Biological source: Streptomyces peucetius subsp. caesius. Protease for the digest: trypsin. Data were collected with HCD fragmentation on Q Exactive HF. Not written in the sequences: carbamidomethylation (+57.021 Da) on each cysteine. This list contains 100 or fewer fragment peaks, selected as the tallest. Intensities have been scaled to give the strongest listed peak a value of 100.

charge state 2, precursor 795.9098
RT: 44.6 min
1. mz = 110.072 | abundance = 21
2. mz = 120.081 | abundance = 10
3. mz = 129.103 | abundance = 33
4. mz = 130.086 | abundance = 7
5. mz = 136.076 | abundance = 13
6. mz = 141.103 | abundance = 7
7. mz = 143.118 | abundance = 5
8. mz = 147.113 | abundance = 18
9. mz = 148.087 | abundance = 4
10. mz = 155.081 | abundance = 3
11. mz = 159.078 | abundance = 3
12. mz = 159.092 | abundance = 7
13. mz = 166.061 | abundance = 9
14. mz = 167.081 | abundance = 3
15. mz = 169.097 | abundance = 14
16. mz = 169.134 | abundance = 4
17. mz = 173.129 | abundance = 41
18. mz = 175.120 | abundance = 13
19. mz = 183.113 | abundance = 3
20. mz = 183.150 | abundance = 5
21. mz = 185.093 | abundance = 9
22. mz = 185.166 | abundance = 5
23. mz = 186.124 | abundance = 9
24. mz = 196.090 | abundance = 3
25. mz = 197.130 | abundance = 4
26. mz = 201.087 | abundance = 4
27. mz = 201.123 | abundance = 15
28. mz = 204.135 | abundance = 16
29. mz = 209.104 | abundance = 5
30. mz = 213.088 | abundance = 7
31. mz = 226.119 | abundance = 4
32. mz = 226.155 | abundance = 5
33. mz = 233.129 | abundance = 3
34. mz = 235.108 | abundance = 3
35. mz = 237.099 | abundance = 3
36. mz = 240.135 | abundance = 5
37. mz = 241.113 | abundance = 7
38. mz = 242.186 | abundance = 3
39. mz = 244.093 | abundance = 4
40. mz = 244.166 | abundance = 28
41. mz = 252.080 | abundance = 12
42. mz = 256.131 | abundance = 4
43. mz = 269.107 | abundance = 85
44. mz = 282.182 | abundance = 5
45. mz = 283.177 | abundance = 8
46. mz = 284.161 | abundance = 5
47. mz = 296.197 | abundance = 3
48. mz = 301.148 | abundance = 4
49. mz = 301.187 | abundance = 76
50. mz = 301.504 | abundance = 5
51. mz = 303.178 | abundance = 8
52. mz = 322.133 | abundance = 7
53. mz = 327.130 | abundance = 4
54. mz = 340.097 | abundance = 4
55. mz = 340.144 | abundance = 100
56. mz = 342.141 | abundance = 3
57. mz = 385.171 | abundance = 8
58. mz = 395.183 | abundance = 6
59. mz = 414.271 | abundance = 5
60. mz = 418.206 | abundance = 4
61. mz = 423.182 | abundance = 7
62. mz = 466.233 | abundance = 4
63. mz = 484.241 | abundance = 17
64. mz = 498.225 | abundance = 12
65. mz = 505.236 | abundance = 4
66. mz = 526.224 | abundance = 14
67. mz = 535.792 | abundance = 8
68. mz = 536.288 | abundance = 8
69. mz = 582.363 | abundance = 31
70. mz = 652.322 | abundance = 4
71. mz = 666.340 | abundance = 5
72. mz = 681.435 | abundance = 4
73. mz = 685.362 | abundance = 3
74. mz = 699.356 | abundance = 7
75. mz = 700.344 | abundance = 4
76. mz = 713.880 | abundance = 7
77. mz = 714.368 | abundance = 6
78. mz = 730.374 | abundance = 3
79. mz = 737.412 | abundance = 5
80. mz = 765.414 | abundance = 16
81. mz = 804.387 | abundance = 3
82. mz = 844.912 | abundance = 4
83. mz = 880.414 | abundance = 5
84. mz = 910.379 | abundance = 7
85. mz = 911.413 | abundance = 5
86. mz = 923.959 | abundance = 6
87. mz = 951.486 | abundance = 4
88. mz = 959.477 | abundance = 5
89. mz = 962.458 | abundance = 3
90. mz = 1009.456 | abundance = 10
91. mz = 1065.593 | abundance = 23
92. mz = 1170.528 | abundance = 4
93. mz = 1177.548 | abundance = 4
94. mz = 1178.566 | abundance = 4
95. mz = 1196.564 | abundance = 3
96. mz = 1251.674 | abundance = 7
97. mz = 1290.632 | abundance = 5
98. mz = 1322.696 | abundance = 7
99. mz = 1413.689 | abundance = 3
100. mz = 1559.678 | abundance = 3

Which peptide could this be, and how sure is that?
MHAWPASEVPALPGK, secure

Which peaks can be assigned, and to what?
y1 +K (147.11), y2 +G (204.14), y3 +P (301.19), y4 +L (414.27), y6 +PA (582.36), y7 +V (681.44), y11 (1065.59), y12 +W (1251.67), b2 +MH (269.11), b3 +A (340.14), b4 +W (526.22), b9 (1009.46), b9^2+ (505.24), b11 +PA (1177.55), b12 +L (1290.63), y1-H2O (129.10), y1-NH3 (130.09), y2-H2O (186.12), y3-H2O (283.18), y3-NH3 (284.16), b3-H2O (322.13), a2 (241.11), a4 (498.23), int(PA-CO) (141.10), int(PG) (155.08), int(AS) (159.08), int(PA) (169.10), int(VP-CO) (169.13), int(VP) (197.13), int(HA) (209.10), int(PAS) (256.13), int(PAL) (282.18), int(PASE) (385.17), int(HAW) (395.18), int(PASEV) (484.24), immonium H (110.07), immonium W (159.09)

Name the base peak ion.
You are looking at b3 at m/z 340.144, which corresponds to the first 3 residues (MHA), charge 1+.

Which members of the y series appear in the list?
y1, y2, y3, y4, y6, y7, y11 and y12.